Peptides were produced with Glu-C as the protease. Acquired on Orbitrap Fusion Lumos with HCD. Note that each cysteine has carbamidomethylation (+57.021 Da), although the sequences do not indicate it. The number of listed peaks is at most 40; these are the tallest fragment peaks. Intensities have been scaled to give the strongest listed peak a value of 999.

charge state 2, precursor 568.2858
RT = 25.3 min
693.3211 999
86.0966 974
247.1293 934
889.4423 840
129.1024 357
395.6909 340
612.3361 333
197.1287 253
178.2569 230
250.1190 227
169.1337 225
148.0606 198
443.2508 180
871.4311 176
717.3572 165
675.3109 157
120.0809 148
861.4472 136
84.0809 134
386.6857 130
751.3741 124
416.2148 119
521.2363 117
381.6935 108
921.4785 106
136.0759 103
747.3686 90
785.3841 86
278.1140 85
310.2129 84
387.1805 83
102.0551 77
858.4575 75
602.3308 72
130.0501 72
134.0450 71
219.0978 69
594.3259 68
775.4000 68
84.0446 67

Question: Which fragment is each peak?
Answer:
134.0450  y(1) +D
247.1293  y(2) +L
443.2508  y(4) +PV
858.4575  y(8)
278.1140  b(2) +NY
521.2363  b(4) +KD
693.3211  b(6) +TA
395.6909  b(7)^2+ +P
889.4423  b(8) +V
675.3109  b(6)-18
386.6857  b(7)-18^2+
387.1805  b(7)-17^2+
871.4311  b(8)-18
250.1190  a(2)
861.4472  a(8)
169.1337  internal-PV-28
197.1287  internal-PV
310.2129  internal-PVL
416.2148  internal-KDTA
84.0809  imm. K-17
86.0966  imm. L/I
136.0759  imm. Y

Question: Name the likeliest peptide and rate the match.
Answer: NYKDTAPVLD, probability 99%

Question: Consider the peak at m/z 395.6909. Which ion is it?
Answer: Peak m/z 395.6909 -> b(7)^2+: the first 7 residues (NYKDTAP), charge 2+.

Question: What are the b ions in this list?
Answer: b2, b4, b6, b7 and b8.

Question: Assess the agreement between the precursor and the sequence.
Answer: The m/z calculates to 568.2851, so the error is +1.2 ppm.

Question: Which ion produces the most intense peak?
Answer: m/z 693.3211 is assigned as b(6), that is, the first 6 residues (NYKDTA), charge 1+.